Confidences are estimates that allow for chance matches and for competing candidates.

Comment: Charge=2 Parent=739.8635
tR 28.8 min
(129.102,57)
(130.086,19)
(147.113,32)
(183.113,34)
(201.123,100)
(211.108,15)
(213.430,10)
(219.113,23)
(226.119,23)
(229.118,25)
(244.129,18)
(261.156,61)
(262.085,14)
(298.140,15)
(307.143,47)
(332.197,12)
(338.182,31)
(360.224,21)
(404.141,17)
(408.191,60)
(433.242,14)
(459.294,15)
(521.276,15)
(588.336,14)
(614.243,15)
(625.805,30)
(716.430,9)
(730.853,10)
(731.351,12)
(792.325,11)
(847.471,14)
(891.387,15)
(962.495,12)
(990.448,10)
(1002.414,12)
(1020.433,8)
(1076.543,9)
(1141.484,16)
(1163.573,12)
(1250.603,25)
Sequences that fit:
1. EVSSNDMKEVVNK | 0.99
Modifications: none
Elemental formula: C60H103N17O24S
Calculated mass: 1477.7083 Da
Precursor error: +2.8 ppm
Intensity explained: 65%
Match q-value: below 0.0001
Taxon: Dreissena polymorpha
Measured neutral mass: 1477.712 Da
Ion assignments: 129.102 (y1-H2O) | 130.086 (y1-NH3) | 147.113 (y1) | 201.123 (a2) | 211.108 (b2-H2O) | 229.118 (b2) | 244.129 (y2-NH3) | 261.156 (y2) | 298.140 (b3-H2O) | 360.224 (y3) | 404.141 (int(SSND)) | 459.294 (y4) | 588.336 (y5) | 614.243 (b6-H2O) | 625.805 (y11++) | 716.430 (y6) | 730.853 (precursor-H2O++) | 731.351 (precursor-NH3++) | 847.471 (y7) | 891.387 (b8) | 962.495 (y8) | 1002.414 (b9-H2O) | 1020.433 (b9) | 1076.543 (y9) | 1163.573 (y10) | 1250.603 (y11)

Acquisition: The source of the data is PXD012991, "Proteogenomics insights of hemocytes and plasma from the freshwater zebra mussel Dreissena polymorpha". The sample under study is from Dreissena polymorpha. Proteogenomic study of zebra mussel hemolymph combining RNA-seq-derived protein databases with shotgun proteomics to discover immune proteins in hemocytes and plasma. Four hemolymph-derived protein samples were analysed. Enzymatic digestion was performed using trypsin. The spectra were recorded on Q Exactive.